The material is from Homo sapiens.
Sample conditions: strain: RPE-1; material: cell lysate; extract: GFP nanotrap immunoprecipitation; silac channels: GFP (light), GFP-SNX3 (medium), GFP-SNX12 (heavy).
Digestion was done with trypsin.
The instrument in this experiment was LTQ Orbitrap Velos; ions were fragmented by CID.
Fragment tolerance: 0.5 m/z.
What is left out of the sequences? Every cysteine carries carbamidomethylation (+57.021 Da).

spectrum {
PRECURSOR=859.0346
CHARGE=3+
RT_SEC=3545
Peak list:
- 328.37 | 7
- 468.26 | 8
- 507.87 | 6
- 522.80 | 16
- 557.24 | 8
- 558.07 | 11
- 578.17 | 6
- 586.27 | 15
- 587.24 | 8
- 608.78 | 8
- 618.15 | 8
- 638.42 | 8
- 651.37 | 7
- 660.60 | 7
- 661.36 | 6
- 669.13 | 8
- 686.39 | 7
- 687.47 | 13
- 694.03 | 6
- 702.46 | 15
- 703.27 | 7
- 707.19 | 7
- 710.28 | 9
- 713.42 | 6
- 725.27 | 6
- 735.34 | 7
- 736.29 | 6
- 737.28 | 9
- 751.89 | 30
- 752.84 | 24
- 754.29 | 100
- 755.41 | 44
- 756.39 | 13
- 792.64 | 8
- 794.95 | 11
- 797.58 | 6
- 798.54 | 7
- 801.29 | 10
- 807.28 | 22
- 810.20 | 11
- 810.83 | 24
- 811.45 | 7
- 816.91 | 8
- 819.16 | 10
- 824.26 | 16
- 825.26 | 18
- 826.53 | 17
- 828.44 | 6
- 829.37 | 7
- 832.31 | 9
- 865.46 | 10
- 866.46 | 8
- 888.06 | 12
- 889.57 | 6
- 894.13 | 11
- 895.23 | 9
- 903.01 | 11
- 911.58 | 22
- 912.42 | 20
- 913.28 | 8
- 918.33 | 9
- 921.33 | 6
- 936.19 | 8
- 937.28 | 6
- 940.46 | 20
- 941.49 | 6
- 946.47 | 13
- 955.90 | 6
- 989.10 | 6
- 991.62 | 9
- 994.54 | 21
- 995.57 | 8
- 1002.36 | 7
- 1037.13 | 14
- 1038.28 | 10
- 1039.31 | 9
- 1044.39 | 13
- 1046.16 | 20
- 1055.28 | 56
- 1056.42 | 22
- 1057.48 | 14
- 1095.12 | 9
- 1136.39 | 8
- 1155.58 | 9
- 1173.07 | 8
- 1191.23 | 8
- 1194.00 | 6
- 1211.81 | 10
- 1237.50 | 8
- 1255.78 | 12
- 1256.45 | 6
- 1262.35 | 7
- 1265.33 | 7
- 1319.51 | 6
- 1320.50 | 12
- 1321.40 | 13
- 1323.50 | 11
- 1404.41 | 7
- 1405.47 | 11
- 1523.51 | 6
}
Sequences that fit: {"NDAGQAECSCQVTVDDAPASENTK[Label:13C(6)15N(2)]": "90%"}
Elemental formula: C93[13C]6H159N29[15N]2O45S2 | Matched intensity: 36% | Cleavages seen: 9 of 23 | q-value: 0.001 | From protein: Myosin light chain kinase, smooth muscle (MYLK, Q15746)
Marked peaks: y7 (754.29), y10 (1055.28), y7 isotope (755.41), b14-H2O++ (751.89), b17++ (911.58), y8-H2O (807.28), y10 isotope (1056.42), y9 (940.46), y8 (825.26), y5 (586.27), b12 (1320.50), y16++ (865.46), y7-NH3 (737.28), b6 (557.24), y11-H2O (1136.39), y5 isotope (587.24), b7 (686.39), b13-NH3 (1404.41), b12++ (660.60), y9 isotope (941.49)